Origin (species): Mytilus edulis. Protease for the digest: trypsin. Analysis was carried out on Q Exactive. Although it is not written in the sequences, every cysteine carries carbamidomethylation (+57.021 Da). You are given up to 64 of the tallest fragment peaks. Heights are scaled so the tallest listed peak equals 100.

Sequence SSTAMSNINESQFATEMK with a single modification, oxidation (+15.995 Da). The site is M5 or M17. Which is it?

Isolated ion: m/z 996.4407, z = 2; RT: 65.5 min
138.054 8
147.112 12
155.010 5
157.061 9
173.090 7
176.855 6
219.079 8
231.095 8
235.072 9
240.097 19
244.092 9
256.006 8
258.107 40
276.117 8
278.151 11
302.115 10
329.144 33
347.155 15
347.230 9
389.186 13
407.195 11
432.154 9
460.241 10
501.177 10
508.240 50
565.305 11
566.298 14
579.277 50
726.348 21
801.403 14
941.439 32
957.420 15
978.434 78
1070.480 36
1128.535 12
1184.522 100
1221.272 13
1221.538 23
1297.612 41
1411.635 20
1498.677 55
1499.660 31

Modified at M5: SSTAM[Oxidation]SNINESQFATEMK. M5, not M17, is consistent with y4 at 508.240, y10 at 1184.522 and y13 at 1498.677.

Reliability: 99%
Annotated peaks:
| m/z | ion |
|---|---|
| 1184.522 | y10 |
| 1498.677 | y13 |
| 508.240 | y4 |
| 579.277 | y5 |
| 1297.612 | y11 |
| 258.107 | b3-18 |
| 1070.480 | y9 |
| 329.144 | b4-18 |
| 941.439 | y8 |
| 726.348 | y6 |
| 1411.635 | y12 |
| 347.155 | b4 |
| 389.186 | y3-18 |
| 147.112 | y1 |
| 278.151 | y2 |
| 407.195 | y3 |
| 235.072 | internal M[Oxidation]S |
| 244.092 | internal NE |
| 157.061 | b2-18 |
| 219.079 | internal AM[Oxidation] |
| 231.095 | internal TE |
| 276.117 | b3 |
| 173.090 | internal TA |